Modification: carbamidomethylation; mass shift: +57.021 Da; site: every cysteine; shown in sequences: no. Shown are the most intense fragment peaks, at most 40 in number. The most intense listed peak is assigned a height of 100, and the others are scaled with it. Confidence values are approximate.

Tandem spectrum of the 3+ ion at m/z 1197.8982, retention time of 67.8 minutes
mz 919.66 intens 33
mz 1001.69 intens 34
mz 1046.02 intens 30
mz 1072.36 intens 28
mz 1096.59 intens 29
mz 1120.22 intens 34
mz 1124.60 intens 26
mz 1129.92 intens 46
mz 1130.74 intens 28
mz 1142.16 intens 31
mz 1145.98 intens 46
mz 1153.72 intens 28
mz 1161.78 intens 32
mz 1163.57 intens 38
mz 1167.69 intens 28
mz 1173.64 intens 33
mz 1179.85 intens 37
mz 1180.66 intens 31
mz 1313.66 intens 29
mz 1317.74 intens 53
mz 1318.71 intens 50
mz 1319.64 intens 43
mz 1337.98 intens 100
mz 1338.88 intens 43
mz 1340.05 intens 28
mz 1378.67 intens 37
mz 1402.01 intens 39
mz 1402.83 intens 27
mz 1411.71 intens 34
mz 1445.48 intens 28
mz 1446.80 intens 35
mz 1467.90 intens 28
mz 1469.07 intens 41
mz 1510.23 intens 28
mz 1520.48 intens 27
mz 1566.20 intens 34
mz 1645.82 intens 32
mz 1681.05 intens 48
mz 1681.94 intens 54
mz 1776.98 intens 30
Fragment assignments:
1317.74: y12
1446.80: y13
1337.98: y24(2+)
1645.82: b14
1467.90: b26(2+)
1681.05: b30(2+)
1318.71: y12 M+1
Possible identities: {"M(ox)SDLLQDVN(deam)QQLDQTANTLESTDQDIANQIRG": "outside chance", "M(ox)SDLLQDVNQ(deam)QLDQTANTLESTDQDIANQIRG": "outside chance", "M(ox)SDLLQ(deam)DVNQQLDQTANTLESTDQDIANQIRG": "outside chance", "M(ox)SDLLQDVNQQ(deam)LDQTANTLESTDQDIANQIRG": "outside chance"}
Localization is not certain.
Measured neutral mass: 3590.673 Da

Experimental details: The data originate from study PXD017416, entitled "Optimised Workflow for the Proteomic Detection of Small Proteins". Organism of origin: Bacillus subtilis subsp. subtilis str. 168. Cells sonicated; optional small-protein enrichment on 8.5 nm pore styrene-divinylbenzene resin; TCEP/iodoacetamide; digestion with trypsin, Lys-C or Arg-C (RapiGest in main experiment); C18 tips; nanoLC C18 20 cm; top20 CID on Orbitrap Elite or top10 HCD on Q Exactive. Sample details: strain: 168 trp+; material: cells (intracellular proteins); extract: Lys-C digest; method: LTQ Orbitrap Elite, CID. Digestion of the proteins employed trypsin. Note that fragmentation was by CID. Expect fragment mass errors of up to 0.5 m/z.